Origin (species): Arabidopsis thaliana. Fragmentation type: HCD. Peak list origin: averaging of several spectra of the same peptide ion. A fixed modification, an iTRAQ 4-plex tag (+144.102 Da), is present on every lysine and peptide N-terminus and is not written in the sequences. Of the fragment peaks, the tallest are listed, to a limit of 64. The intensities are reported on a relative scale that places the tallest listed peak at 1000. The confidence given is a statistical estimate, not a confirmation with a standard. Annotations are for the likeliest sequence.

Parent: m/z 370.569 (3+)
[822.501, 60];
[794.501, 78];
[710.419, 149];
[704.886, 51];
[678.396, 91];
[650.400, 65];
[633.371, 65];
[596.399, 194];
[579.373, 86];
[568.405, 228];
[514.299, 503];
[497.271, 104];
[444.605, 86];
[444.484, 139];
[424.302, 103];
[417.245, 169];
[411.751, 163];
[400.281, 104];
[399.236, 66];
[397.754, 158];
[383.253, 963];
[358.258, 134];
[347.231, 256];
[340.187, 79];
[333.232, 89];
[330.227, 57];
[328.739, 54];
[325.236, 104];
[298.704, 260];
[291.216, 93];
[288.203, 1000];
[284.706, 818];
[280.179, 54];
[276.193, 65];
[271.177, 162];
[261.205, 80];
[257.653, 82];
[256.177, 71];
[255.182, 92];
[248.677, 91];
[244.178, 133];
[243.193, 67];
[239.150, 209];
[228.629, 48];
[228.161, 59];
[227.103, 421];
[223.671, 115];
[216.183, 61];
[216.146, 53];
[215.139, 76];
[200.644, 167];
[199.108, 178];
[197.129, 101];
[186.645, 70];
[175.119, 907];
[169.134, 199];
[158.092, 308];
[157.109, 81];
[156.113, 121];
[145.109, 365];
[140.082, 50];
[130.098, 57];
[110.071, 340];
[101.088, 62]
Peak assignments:
* 175.119 = y1 +R
* 288.203 = y2 +I
* 417.245 = y3 +E
* 514.299 = y4 +P
* 257.653 = y4^2
* 710.419 = y6 +PV
* 244.178 = b1 +V
* 400.281 = b2 +R
* 200.644 = b2^2
* 596.399 = b4 +PV
* 298.704 = b4^2
* 347.231 = b5^2 +P
* 822.501 = b6 +E
* 411.751 = b6^2
* 157.109 = y1-H2O
* 158.092 = y1-NH3
* 271.177 = y2-NH3
* 399.236 = y3-H2O
* 497.271 = y4-NH3
* 383.253 = b2-NH3
* 579.373 = b4-NH3
* 216.183 = a1
* 568.405 = a4
* 794.501 = a6
* 169.134 = int PV-CO
* 197.129 = int PV
* 199.108 = int PE-CO
* 227.103 = int PE
* 340.187 = int PEI
* 145.109 = tag ion
Call: VRPVPEIR - 99%
Share of listed intensity explained: 66% | From protein: Large ribosomal subunit protein bL19cz (At4g17560, Q8W463) | Location: 129-136 | Stretches of unproven order: P3-V4